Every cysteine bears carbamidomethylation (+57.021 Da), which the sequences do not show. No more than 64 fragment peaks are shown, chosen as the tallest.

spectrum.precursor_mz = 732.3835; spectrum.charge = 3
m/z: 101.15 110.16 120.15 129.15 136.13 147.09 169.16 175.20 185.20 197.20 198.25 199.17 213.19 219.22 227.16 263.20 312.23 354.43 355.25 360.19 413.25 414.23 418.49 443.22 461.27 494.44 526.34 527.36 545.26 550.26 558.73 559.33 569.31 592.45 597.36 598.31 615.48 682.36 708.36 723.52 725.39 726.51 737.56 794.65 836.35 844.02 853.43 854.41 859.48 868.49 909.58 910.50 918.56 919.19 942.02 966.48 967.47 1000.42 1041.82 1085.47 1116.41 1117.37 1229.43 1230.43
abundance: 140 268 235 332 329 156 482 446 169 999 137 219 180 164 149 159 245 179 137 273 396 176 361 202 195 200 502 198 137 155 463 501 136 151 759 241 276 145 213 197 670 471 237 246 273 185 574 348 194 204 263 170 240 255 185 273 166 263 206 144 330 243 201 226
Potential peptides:
1. [Delta:H(2)C(2)]-LGYTFNHQELLQQALTHR (85%)
Mods: an acetaldehyde adduct on the N-terminus; Precursor mass error: +0.2 ppm; Observed mass: 2194.129 Da
Assigned peaks:
175.20 y1 +R
312.23 y2 +H
413.25 y3 +T
526.34 y4 +L
597.36 y5 +A
725.39 y6 +Q
853.43 y7 +Q
966.48 y8 +L
737.56 y12^2
794.65 y13^2 +N
918.56 y15^2 +TF
1000.42 y16^2 +Y
197.20 b2 +[Delta:H(2)C(2)]-LG
360.19 b3 +Y
461.27 b4 +T
494.44 b8^2
1116.41 b9 +E
558.73 b9^2
615.48 b10^2 +L
708.36 y6-17
909.58 y15-18^2
443.22 b4-18
169.16 a2
110.16 imm H
120.15 imm F
136.13 imm Y
527.36 y4+i
598.31 y5+i
854.41 y7+i
967.47 y8+i
1117.37 b9+i

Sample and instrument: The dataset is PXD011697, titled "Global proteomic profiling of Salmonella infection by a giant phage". Source species: Salmonella phage SPN3US. Recorded for this sample: material: cells; medium: M9CA medium with glucose. Protease for the digest: trypsin. The instrument was Orbitrap Fusion Lumos. MS2 resolution: low (0.5 m/z tolerance).